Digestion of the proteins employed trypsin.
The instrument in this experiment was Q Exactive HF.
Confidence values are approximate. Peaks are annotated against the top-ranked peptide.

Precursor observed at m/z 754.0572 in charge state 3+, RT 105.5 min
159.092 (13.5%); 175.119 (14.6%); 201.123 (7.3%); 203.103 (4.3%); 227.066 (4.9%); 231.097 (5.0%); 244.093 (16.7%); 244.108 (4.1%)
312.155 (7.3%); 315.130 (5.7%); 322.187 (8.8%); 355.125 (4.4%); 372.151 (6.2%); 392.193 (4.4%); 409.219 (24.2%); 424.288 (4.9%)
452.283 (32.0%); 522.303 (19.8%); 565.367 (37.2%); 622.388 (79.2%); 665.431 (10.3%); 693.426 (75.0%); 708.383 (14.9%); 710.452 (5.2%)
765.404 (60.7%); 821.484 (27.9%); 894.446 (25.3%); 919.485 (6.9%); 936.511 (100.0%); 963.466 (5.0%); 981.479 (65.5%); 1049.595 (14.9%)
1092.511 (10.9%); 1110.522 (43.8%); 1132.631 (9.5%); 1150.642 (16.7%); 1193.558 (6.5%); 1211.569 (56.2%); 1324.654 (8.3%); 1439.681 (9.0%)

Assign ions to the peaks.
175.119 = y1+, 322.187 = y2+, 409.219 = y3+, 522.303 = y4+, 708.383 = y5+, 765.404 = y6+, 894.446 = y7+, 981.479 = y8+, 1110.522 = y9+, 1211.569 = y10+, 1324.654 = y11+, 1439.681 = y12+, 452.283 = b1+, 565.367 = b2+, 622.388 = b3+, 693.426 = b4+, 821.484 = b5+, 936.511 = b6+, 1049.595 = b7+, 1150.642 = b8+, 392.193 = y3-NH3+, 963.466 = y8-H2O+, 1092.511 = y9-H2O+, 1193.558 = y10-H2O+, 919.485 = b6-NH3+, 1132.631 = b8-H2O+, 424.288 = a1+, 665.431 = a4+, 201.123 = LS internal, 203.103 = TE-CO internal, 231.097 = TE internal, 244.093 = QD internal, 244.108 = GW internal, 315.130 = AQD internal, 372.151 = GAQD internal, 159.092 = imm(W)

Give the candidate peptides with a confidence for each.
* (tmtpro)-FLGAQDLTESEGWLSFR, 0.99

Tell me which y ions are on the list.
y1, y2, y3, y4, y5, y6, y7, y8, y9, y10, y11 and y12.

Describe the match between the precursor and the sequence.
We calculate m/z 754.0572, so the error is +0.1 ppm.